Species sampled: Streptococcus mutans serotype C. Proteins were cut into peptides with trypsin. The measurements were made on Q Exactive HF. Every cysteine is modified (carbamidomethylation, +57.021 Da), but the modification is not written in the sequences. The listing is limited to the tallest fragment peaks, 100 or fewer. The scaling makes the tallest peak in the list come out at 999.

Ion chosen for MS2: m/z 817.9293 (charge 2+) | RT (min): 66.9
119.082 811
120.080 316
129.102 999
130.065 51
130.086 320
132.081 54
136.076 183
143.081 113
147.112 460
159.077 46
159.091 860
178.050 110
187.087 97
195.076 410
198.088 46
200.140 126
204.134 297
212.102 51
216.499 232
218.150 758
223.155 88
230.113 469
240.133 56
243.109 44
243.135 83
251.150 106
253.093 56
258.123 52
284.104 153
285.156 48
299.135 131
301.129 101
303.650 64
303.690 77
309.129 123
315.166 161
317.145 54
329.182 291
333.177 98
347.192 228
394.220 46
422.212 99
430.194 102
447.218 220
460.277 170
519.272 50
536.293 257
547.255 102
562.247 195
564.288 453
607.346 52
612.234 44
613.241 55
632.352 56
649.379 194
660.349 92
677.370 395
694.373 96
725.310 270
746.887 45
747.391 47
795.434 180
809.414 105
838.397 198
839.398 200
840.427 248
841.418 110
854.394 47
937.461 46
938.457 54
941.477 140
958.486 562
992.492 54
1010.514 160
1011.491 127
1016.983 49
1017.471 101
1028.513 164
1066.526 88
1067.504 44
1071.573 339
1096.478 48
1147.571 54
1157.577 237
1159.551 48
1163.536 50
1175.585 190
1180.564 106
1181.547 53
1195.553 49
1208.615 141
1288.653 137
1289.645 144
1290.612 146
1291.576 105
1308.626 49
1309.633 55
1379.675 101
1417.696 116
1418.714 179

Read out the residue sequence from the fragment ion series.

Precursor neutral mass is 1633.844 Da (m/z 817.9293, charge state 2+).

y ions: C-terminus first, starting mass water plus a proton (19.018):
y1 147.112: +128.094 = K
y2 218.150: +71.038 = A
y3 347.192: +129.042 = E
y4 460.277: +113.085 = L/I
y5 607.346: +147.069 = F
y6 694.373: +87.027 = S
y7 795.434: +101.061 = T
y8 958.486: +163.052 = Y
y9 1071.573: +113.087 = L/I
y10 1208.615: +137.042 = H
y12 1379.675: +171.060 = possibly G + N
Subtract the last y ion from the whole peptide (MH+): 255.18 = possibly R + V

b ladder as read from the N-terminus, with a proton (1.007) as the base:
b2 143.081: +142.074 = maybe A + A
b 564.288: +421.207 = a gap (residues unknown)
b 677.370: +113.082 = L/I
b 840.427: +163.057 = Y
b 941.477: +101.050 = T
b 1028.513: +87.036 = S
b 1175.585: +147.072 = F
b 1288.653: +113.068 = L/I
b 1417.696: +129.043 = E
The last b ion falls 199.14 short of MH+ minus water, which corresponds to possibly A + K

From b 143.081, y 1379.675 and the neutral mass: 113.10 = L/I

That gives [142.074 Da]L[171.060 Da]HLYTSFLEAK; these steps do not settle the rest. Each L may be isoleucine.

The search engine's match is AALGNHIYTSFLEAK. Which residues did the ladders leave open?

The gap of 142.074 is AA, calculated 142.074.
The gap of 171.060 is GN, calculated 171.064.
The whole peptide comes to 1633.846 Da, against 1633.844 measured.

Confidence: very strong
Fragment assignments: imm F 120.080, y1-18 129.102, y1-17 130.086, imm Y 136.076, b2 143.081, y1 147.112, y2-18 200.140, y2 218.150, internal HI-28 223.155, internal LE 243.135, internal HI 251.150, internal LGN 285.156, internal GNH 309.129, y3-18 329.182, y3 347.192, internal LGNH 422.212, y4 460.277, y9(2+) 536.293, b6-17 547.255, b6 564.288, y5 607.346, a7 649.379, b7-17 660.349, b7 677.370, y6 694.373, y13(2+) 746.887, y13(2+) iso1 747.391, y7 795.434, precursor-17(2+) 809.414, b8 840.427, b9 941.477, y8 958.486, b10-18 1010.514, b10-17 1011.491, b10 1028.513, y9 1071.573, b11-18 1157.577, b11 1175.585, y10 1208.615, b12 1288.653, y12 1379.675, b13 1417.696
Looks chimeric with: TQSAWNSDSEKPFDDHLQNGAVLYDNEGK (4+), giving y2 204.134, b2 230.113, b3 317.145, y3 333.177, y4 447.218, y5 562.247, y6 725.310, y7 838.397, y8 937.461